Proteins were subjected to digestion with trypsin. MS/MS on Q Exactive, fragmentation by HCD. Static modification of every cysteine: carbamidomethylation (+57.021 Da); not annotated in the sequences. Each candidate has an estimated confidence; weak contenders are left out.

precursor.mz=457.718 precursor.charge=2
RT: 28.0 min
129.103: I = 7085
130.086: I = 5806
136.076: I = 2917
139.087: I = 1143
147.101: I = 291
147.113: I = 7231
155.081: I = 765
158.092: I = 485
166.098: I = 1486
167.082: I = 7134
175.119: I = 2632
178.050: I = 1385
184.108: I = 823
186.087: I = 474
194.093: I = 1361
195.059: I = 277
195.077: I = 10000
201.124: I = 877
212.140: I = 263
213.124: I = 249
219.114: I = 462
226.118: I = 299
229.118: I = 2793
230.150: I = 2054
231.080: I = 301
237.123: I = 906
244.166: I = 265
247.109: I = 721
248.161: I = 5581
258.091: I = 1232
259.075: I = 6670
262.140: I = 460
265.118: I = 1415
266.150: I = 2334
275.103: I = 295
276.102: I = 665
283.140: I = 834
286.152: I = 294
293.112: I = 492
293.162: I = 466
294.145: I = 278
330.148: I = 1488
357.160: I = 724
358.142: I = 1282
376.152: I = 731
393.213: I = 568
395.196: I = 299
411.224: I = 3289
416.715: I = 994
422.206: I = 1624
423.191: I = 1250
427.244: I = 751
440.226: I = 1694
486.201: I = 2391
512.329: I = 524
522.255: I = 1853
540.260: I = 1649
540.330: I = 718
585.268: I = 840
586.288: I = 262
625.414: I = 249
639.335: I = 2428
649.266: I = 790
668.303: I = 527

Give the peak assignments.
147.113 (y1 +K), 248.161 (y2 +T), 411.224 (y3 +Y), 639.335 (y5 +VE), 276.102 (b2 +QM[+15.9949]), 129.103 (y1-H2O), 130.086 (y1-NH3), 230.150 (y2-H2O), 393.213 (y3-H2O), 522.255 (y4-H2O), 258.091 (b2-H2O), 259.075 (b2-NH3), 357.160 (b3-H2O), 358.142 (b3-NH3), 486.201 (b4-H2O), 649.266 (b5-H2O), 201.124 (internal-VE-CO), 219.114 (internal-M[+15.9949]V-CO), 229.118 (internal-VE), 237.123 (internal-YT-CO), 247.109 (internal-M[+15.9949]V), 265.118 (internal-YT), 275.103 (internal-EY-H2O), 293.112 (internal-EY), 376.152 (internal-M[+15.9949]VE), 136.076 (Imm-Y)

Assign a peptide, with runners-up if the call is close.
QM[+15.9949]VEYTK [99%]

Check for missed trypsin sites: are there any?
Count: 0.